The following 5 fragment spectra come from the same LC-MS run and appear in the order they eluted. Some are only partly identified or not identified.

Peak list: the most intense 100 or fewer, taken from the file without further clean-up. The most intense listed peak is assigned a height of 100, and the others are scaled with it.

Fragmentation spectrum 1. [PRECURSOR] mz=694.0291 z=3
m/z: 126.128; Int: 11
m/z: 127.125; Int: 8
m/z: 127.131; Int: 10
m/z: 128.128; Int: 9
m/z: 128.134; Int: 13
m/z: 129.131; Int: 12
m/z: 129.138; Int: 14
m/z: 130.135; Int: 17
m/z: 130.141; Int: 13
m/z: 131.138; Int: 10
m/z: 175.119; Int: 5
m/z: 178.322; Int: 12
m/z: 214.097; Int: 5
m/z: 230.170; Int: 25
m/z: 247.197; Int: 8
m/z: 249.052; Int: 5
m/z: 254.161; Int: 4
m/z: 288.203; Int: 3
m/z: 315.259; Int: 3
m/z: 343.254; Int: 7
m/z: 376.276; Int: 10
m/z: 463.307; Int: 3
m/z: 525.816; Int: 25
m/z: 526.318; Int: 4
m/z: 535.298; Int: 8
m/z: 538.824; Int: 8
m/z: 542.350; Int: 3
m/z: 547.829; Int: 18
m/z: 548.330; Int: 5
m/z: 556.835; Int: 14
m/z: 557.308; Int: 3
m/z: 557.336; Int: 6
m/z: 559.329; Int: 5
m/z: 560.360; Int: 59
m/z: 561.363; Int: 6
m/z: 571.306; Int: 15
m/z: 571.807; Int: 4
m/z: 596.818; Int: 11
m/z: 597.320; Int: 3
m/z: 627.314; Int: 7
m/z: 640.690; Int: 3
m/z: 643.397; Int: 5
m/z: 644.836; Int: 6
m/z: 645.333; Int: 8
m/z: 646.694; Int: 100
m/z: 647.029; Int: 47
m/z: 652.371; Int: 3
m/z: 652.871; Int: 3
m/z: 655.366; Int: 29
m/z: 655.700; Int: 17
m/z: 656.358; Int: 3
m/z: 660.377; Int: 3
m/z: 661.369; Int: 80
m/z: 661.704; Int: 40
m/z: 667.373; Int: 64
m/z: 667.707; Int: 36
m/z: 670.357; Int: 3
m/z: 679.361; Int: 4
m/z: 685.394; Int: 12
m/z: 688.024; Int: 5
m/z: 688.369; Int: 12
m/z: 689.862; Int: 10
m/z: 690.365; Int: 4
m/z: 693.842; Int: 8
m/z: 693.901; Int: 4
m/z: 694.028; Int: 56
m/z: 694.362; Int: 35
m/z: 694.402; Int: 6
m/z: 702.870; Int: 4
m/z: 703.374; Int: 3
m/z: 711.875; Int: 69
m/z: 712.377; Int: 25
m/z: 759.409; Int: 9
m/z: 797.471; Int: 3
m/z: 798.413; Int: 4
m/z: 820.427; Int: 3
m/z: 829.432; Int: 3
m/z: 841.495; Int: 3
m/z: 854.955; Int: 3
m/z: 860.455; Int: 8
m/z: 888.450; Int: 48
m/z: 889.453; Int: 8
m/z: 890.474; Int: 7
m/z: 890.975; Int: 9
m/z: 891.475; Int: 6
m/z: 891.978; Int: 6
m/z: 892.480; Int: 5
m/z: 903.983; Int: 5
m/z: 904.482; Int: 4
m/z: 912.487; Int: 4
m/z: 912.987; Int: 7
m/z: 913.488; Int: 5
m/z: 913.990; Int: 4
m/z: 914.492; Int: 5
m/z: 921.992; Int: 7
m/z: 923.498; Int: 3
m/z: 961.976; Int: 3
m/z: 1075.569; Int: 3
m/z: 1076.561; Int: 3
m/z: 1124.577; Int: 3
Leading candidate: [+229.1629]-LSEEAEPRPTT[+79.9663]PSK[+229.1629]
Certainty: very strong
Monoisotopic mass: 2079.0655 Da; Mass error: -0.0 ppm; Explained intensity: 55%; Neutral mass: 2079.065 Da
Annotated peaks: 376.276: y1 | 463.307: y2 | 560.360: y3 | 596.818: y8^2 | 343.254: b1 | 559.329: b3 | 688.369: b4 | 759.409: b5 | 888.450: b6 | 571.306: b8^2 | 670.357: b10^2 | 542.350: y3-H2O | 643.397: y4-H3PO4 | 841.495: y6-H3PO4 | 547.829: y8-H3PO4^2 | 820.427: y13-H3PO4^2 | 1124.577: b8-NH3 | 711.875: b11-H3PO4^2 | 315.259: a1 | 660.377: a4 | 860.455: a6 | 661.369: parent-H3PO4^3 | 688.024: parent-H2O^3 | 694.028: parent^3 | 254.161: int(PR) | 230.170: cleaved tag | 126.128: tag reporter | 127.125: tag reporter | 127.131: tag reporter | 128.128: tag reporter | 128.134: tag reporter | 129.131: tag reporter | 129.138: tag reporter | 130.135: tag reporter | 130.141: tag reporter | 131.138: tag reporter | 548.330: y8-H3PO4^2 M+1 | 561.363: y3 M+1 | 571.807: b8^2 M+1 | 597.320: y8^2 M+1 | 661.704: parent-H3PO4^3 M+1 | 694.362: parent^3 M+1 | 712.377: b11-H3PO4^2 M+1 | 889.453: b6 M+1

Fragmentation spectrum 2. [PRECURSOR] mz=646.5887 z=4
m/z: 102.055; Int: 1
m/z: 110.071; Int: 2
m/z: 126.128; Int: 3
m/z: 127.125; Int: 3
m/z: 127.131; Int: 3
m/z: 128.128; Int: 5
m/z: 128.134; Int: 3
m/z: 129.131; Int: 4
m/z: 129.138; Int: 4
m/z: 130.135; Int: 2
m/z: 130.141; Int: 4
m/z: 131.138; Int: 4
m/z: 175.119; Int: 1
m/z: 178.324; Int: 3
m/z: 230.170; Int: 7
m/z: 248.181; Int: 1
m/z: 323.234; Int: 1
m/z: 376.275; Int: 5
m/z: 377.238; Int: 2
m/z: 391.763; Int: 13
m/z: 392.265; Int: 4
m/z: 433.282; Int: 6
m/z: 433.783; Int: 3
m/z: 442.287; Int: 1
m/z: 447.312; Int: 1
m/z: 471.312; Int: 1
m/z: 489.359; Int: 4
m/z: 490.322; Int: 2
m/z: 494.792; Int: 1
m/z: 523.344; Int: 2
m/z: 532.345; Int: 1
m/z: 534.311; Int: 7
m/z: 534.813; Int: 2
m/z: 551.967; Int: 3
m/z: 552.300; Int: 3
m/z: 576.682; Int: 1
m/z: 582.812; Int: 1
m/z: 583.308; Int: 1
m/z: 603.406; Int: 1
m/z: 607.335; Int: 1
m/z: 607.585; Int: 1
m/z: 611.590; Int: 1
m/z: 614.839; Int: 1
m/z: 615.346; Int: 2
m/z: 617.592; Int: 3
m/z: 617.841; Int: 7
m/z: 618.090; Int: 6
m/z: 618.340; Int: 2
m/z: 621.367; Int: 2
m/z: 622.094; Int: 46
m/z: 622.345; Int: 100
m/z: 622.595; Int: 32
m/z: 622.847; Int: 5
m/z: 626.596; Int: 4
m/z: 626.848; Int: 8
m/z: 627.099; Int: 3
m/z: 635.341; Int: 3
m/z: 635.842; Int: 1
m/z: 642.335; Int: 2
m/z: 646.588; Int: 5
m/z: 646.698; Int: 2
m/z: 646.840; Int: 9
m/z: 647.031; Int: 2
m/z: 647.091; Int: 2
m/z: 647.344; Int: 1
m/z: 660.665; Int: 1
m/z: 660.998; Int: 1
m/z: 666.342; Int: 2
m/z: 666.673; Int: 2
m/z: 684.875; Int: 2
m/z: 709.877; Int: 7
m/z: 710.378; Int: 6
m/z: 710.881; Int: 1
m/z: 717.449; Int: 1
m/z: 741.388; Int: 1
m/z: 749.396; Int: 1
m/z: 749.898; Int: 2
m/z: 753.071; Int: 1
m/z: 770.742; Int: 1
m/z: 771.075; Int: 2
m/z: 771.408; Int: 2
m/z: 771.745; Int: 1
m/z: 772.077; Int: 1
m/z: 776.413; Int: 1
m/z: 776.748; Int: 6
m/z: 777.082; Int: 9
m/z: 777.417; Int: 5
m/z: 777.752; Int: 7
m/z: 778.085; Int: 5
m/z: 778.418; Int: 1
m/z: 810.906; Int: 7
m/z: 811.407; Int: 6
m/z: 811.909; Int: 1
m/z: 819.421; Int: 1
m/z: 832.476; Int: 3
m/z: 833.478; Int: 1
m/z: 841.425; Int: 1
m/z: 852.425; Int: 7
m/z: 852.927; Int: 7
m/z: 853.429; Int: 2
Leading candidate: [+229.1629]-FIINDREVSDSDT[+79.9663]HRIK[+229.1629]
Certainty: strong
Alternatives: [+229.1629]-FIINDREVSDS[+79.9663]DTHRIK[+229.1629] - very weak
Same sequence; the site is what is uncertain.
Monoisotopic mass: 2582.3260 Da; Mass error: -0.1 ppm; Explained intensity: 76%; Neutral mass: 2582.326 Da
Annotated peaks for the first candidate: 376.275: y1 | 489.359: y2 | 323.234: y3^2 | 391.763: y4^2 | 377.238: b1 | 490.322: b2 | 603.406: b3 | 717.449: b4 | 832.476: b5 | 494.792: b6^2 | 709.877: b10^2 | 810.906: b12^2 | 433.282: y5-H3PO4^2 | 534.311: y7-H3PO4^2 | 635.341: y9-H3PO4^2 | 684.875: y10-H3PO4^2 | 749.396: y11-H3PO4^2 | 852.425: b13-H3PO4^2 | 622.094: parent-H3PO4^4 | 642.335: parent-NH3^4 | 646.588: parent^4 | 102.055: immonium E | 110.071: immonium H | 230.170: cleaved tag | 126.128: tag reporter | 127.125: tag reporter | 127.131: tag reporter | 128.128: tag reporter | 128.134: tag reporter | 129.131: tag reporter | 129.138: tag reporter | 130.135: tag reporter | 130.141: tag reporter | 131.138: tag reporter | 392.265: y4^2 M+1 | 433.783: y5-H3PO4^2 M+1 | 534.813: y7-H3PO4^2 M+1 | 622.345: parent-H3PO4^4 M+1 | 622.595: parent-H3PO4^4 M+2 | 622.847: parent-H3PO4^4 M+3 | 635.842: y9-H3PO4^2 M+1 | 646.840: parent^4 M+1 | 647.091: parent^4 M+2 | 647.344: parent^4 M+3 | 710.378: b10^2 M+1 | 710.881: b10^2 M+2 | 749.898: y11-H3PO4^2 M+1 | 811.407: b12^2 M+1 | 811.909: b12^2 M+2 | 833.478: b5 M+1 | 852.927: b13-H3PO4^2 M+1 | 853.429: b13-H3PO4^2 M+2

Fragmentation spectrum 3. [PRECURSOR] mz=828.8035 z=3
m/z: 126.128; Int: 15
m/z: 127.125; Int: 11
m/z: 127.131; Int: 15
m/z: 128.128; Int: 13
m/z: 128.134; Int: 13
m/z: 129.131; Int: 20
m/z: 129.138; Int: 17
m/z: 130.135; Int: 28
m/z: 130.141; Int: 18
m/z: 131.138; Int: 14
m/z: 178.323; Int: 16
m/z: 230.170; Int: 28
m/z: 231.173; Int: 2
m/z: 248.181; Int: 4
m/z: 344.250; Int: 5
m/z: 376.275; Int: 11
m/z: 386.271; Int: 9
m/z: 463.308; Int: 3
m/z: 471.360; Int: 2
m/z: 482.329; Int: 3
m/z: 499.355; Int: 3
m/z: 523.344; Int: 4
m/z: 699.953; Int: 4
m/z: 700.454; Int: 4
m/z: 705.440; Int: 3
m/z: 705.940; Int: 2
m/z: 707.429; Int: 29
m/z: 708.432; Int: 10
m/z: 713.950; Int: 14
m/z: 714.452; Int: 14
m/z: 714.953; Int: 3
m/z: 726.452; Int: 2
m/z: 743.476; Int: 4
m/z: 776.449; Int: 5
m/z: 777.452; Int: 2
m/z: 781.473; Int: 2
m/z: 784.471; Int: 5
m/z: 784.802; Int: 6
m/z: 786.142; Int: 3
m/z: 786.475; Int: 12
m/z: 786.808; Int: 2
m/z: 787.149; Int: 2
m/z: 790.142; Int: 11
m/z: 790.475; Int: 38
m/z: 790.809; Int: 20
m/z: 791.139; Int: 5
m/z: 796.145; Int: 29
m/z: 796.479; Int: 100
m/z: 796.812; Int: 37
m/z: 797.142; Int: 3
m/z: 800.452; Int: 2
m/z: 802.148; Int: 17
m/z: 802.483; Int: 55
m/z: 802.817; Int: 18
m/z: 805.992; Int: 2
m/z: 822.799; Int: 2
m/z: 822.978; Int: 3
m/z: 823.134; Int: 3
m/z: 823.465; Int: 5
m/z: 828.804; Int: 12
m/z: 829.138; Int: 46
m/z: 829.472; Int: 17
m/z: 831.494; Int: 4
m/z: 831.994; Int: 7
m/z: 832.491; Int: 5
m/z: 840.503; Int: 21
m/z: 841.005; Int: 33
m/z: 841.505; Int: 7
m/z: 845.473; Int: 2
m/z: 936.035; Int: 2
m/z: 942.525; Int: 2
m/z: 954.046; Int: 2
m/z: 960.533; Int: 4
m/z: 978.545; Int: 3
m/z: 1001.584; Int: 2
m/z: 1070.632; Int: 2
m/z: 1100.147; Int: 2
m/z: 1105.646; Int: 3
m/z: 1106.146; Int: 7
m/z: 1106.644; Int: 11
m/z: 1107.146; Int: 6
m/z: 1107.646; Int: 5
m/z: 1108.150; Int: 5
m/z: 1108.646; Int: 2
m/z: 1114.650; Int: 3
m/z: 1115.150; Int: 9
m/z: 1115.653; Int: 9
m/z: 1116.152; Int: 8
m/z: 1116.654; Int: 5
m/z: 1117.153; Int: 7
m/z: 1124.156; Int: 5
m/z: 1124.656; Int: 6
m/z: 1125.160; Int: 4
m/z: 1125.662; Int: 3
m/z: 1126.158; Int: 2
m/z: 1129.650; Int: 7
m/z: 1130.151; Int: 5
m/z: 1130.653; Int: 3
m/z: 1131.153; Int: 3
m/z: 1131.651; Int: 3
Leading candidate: [+229.1629]-RLPFPQTK[+229.1629]PSS[+79.9663]PSFK[+229.1629]
Certainty: very strong
Monoisotopic mass: 2483.3910 Da; Mass error: -0.9 ppm; Explained intensity: 42%; Neutral mass: 2483.389 Da
Annotated peaks: 376.275: y1 | 523.344: y2 | 707.429: y4 | 386.271: b1 | 499.355: b2 | 743.476: b4 | 713.950: b8^2 | 805.992: b10^2 | 776.449: y5-H3PO4 | 960.533: y7-H3PO4 | 482.329: b2-NH3 | 726.452: b4-NH3 | 705.440: b8-NH3^2 | 840.503: b11-H3PO4^2 | 471.360: a2 | 796.145: parent-H3PO4^3 | 822.799: parent-H2O^3 | 828.804: parent^3 | 781.473: int(PQTK[+229.1629]P) | 230.170: cleaved tag | 126.128: tag reporter | 127.125: tag reporter | 127.131: tag reporter | 128.128: tag reporter | 128.134: tag reporter | 129.131: tag reporter | 129.138: tag reporter | 130.135: tag reporter | 130.141: tag reporter | 131.138: tag reporter | 231.173: cleaved tag M+1 | 705.940: b8-NH3^2 M+1 | 708.432: y4 M+1 | 714.452: b8^2 M+1 | 714.953: b8^2 M+2 | 777.452: y5-H3PO4 M+1 | 823.134: parent-H2O^3 M+1 | 823.465: parent-H2O^3 M+2 | 841.005: b11-H3PO4^2 M+1 | 841.505: b11-H3PO4^2 M+2

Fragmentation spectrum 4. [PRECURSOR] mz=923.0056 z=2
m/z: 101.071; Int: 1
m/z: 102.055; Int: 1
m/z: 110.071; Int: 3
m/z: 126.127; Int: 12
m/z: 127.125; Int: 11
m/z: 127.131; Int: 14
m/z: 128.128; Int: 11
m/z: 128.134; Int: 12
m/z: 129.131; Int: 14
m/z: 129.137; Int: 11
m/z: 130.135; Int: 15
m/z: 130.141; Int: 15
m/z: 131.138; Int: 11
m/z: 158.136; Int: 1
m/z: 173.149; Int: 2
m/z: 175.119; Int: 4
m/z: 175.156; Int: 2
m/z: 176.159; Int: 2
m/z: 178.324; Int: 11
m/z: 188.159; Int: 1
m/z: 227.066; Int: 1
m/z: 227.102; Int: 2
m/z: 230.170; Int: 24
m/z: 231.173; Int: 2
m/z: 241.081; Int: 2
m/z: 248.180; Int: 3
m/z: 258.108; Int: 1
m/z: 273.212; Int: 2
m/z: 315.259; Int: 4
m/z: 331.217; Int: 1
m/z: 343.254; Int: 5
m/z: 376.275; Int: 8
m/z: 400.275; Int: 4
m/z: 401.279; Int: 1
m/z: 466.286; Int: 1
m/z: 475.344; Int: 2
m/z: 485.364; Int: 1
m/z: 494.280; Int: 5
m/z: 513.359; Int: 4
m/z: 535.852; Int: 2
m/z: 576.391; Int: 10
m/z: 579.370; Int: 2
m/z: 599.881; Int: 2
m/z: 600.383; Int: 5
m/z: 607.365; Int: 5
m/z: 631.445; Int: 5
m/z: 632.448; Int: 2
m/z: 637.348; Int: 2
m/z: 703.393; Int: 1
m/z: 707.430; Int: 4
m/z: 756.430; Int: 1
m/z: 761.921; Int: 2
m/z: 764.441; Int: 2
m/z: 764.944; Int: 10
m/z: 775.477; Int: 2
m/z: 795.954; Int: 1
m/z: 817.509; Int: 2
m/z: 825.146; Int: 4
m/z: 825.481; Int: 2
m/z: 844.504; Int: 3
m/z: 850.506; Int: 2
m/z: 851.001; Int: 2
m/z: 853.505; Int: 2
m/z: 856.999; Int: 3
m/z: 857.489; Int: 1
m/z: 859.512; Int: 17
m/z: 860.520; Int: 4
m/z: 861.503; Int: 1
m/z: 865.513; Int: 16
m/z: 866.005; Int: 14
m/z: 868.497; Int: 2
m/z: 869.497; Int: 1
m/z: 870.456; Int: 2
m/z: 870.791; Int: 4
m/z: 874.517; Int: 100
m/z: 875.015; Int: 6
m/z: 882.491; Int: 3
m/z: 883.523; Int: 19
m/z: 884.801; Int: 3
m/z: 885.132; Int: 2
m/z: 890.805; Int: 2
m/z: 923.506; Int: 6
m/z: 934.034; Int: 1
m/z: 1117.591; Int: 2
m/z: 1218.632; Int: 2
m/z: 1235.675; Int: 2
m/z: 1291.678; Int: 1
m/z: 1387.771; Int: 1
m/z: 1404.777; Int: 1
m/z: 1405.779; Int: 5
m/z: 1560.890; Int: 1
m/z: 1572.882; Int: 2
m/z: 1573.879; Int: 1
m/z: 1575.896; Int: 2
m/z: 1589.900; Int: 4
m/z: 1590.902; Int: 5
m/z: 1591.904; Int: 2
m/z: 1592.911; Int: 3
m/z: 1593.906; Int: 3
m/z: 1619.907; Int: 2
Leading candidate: [+229.1629]-IGLFNSS[+79.9663]ADRVK[+229.1629]
Certainty: strong
Alternatives: [+229.1629]-IGLFNS[+79.9663]SADRVK[+229.1629] - very weak
Same sequence; the site is what is uncertain.
Monoisotopic mass: 1843.9963 Da; Mass error: +0.2 ppm; Explained intensity: 35%; Neutral mass: 1843.997 Da
Annotated peaks for the first candidate: 376.275: y1 | 475.344: y2 | 631.445: y3 | 817.509: y5 | 343.254: b1 | 400.275: b2 | 513.359: b3 | 861.503: b6 | 1404.777: y11-H3PO4 | 315.259: a1 | 485.364: a3 | 230.170: cleaved tag | 126.127: tag reporter | 127.125: tag reporter | 127.131: tag reporter | 128.128: tag reporter | 128.134: tag reporter | 129.131: tag reporter | 129.137: tag reporter | 130.135: tag reporter | 130.141: tag reporter | 131.138: tag reporter | 231.173: cleaved tag M+1 | 401.279: b2 M+1 | 632.448: y3 M+1

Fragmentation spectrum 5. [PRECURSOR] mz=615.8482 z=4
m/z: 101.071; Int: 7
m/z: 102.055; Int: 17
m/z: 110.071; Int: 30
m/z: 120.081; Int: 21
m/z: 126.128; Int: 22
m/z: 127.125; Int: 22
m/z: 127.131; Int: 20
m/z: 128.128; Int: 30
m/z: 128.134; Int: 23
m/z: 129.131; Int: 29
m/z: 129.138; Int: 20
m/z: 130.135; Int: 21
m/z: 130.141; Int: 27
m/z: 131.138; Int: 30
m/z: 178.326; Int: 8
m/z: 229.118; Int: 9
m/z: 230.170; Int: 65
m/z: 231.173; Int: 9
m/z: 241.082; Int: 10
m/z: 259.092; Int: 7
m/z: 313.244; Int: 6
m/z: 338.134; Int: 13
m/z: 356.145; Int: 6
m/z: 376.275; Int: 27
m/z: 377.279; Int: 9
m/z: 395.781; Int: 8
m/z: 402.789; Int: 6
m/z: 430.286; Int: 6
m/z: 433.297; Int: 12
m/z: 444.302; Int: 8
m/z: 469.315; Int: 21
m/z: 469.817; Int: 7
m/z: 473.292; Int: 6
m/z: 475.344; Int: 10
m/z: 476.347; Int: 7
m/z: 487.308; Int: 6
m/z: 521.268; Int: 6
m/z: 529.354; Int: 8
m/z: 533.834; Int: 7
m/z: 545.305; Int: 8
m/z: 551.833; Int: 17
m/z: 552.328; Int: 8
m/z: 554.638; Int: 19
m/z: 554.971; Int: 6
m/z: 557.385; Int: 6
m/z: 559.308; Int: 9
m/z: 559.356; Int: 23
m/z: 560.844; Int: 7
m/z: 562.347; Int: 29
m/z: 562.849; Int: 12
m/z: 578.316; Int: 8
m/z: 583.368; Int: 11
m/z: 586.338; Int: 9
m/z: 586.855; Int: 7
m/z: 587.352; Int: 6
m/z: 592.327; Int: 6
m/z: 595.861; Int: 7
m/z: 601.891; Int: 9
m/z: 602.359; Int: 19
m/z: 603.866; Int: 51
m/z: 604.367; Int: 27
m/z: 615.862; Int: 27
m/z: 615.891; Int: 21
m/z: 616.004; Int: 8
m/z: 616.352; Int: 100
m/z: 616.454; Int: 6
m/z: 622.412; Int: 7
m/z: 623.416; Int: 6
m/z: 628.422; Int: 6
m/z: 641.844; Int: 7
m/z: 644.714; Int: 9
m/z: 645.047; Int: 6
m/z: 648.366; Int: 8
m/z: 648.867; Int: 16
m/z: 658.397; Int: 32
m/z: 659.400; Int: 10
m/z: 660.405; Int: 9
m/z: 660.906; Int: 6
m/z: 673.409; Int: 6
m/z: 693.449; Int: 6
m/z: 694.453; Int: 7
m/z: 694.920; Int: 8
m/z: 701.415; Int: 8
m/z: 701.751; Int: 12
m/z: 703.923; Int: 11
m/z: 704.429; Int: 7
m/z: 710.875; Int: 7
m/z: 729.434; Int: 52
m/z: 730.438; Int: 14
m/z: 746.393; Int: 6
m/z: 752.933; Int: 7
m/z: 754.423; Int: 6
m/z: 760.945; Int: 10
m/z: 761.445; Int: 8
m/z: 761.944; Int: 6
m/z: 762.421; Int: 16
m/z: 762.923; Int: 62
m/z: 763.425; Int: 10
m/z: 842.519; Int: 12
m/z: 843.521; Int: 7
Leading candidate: [+229.1629]-LSVEALNSLT[+79.9663]GEFK[+229.1629]GK[+229.1629]
Certainty: moderate
Alternatives: [+229.1629]-LSVEALNS[+79.9663]LTGEFK[+229.1629]GK[+229.1629] - very weak
Same sequence; the site is what is uncertain.
Neutral mass: 2459.364 Da
Annotated peaks for the first candidate: 376.275: y1 | 433.297: y2 | 395.781: y3^2 | 469.315: y4^2 | 533.834: y5^2 | 562.347: y6^2 | 430.286: b2 | 529.354: b3 | 658.397: b4 | 729.434: b5 | 842.519: b6 | 603.866: y7-H3PO4^2 | 703.923: y9-H3PO4^2 | 760.945: y10-H3PO4^2 | 102.055: immonium E | 120.081: immonium F | 230.170: cleaved tag | 126.128: tag reporter | 127.125: tag reporter | 127.131: tag reporter | 128.128: tag reporter | 128.134: tag reporter | 129.131: tag reporter | 129.138: tag reporter | 130.135: tag reporter | 130.141: tag reporter | 131.138: tag reporter | 231.173: cleaved tag M+1 | 377.279: y1 M+1 | 469.817: y4^2 M+1 | 562.849: y6^2 M+1 | 604.367: y7-H3PO4^2 M+1 | 659.400: b4 M+1 | 660.405: b4 M+2 | 704.429: y9-H3PO4^2 M+1 | 730.438: b5 M+1 | 761.445: y10-H3PO4^2 M+1 | 761.944: y10-H3PO4^2 M+2 | 843.521: b6 M+1

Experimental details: Sampled organism(s): Mus musculus. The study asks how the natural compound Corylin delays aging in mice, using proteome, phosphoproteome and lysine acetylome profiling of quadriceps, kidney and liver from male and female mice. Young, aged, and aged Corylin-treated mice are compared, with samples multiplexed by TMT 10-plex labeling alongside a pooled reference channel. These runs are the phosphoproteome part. Experimental condition: strain: C57BL/6J; material: quadriceps muscle; extract: TiO2 phosphopeptide enrichment (acetyl-lysine flow-through); sex: female; mixed groups: young, aged, aged + Corylin, pooled reference. Peptides were generated by digestion with trypsin. Source instrument: Orbitrap Fusion Lumos.